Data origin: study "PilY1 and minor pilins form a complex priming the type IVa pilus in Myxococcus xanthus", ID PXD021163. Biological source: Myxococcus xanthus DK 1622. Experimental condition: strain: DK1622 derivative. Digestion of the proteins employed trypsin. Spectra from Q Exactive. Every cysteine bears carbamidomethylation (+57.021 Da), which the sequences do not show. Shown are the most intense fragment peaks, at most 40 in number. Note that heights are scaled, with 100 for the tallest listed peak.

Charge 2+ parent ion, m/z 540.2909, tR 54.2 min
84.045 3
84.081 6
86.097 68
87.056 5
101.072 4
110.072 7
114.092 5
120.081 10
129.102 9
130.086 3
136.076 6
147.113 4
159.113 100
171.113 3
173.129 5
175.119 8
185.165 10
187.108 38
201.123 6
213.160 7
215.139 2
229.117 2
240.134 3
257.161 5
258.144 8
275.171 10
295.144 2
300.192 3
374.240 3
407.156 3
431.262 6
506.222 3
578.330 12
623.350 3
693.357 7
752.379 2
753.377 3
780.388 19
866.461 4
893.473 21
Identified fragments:
a2	159.11
Imm-L/I	86.10
b2	187.11
y8	893.47
y7	780.39
y5	578.33
y2	275.17
internal-VL-CO	185.17
Imm-F	120.08
y1-H2O	129.10
y2-NH3	258.14
y6	693.36
internal-VL	213.16
internal-LS	201.12
Imm-K-NH3	84.08
y4	431.26
y2-H2O	257.16
internal-LS-CO	173.13
y1	147.11
Imm-Q	101.07
Imm-Q-NH3	84.05
internal-SDFG	407.16
y1-NH3	130.09
b3	300.19
y3	374.24
Proposed peptide: SVLSDFGVQK
Chance of being right: 99%
Modifications: none
Formula: C48H78N12O16
Precursor error: +1.3 ppm
Matched intensity: 87%
Bond coverage: 8 of 9
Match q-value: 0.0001
From protein: Alpha-2-macroglobulin (MXAN_2974, Q1D840)
Location: 1346-1355
Precursor neutral mass: 1078.567 Da
Order not shown by the fragments: S1-V2